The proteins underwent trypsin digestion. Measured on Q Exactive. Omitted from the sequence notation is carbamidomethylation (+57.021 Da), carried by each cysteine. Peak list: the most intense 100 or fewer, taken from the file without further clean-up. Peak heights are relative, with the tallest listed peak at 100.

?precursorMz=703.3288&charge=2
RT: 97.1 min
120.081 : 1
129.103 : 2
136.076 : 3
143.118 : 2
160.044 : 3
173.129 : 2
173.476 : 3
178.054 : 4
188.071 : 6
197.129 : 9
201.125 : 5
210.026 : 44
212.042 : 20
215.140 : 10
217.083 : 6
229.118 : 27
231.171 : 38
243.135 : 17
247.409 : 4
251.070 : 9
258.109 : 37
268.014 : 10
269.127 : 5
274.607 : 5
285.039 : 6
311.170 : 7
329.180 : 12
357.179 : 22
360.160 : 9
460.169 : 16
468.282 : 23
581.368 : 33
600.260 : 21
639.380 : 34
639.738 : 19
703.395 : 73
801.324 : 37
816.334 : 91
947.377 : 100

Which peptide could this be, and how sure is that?
ADAVQDSEMVELV
Estimated confidence: confident, 99%

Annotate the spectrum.
231.171 y2, 258.109 b3, 357.179 b4, 600.260 b6, 816.334 b8, 947.377 b9, 329.180 a4, 201.125 int(VE-CO), 215.140 int(EL-CO), 217.083 int(SE), 229.118 int(VE), 243.135 int(EL), 360.160 int(EMV), 460.169 int(QDSE)

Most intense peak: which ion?
m/z 947.377 is assigned as b9, that is, the first 9 residues (ADAVQDSEM), charge 1+.

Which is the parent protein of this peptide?
Elongation factor Tu, mitochondrial (TUFM, P49411), residues 186 to 198.

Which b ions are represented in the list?
b3, b4, b6, b8 and b9.

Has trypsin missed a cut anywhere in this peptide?
No.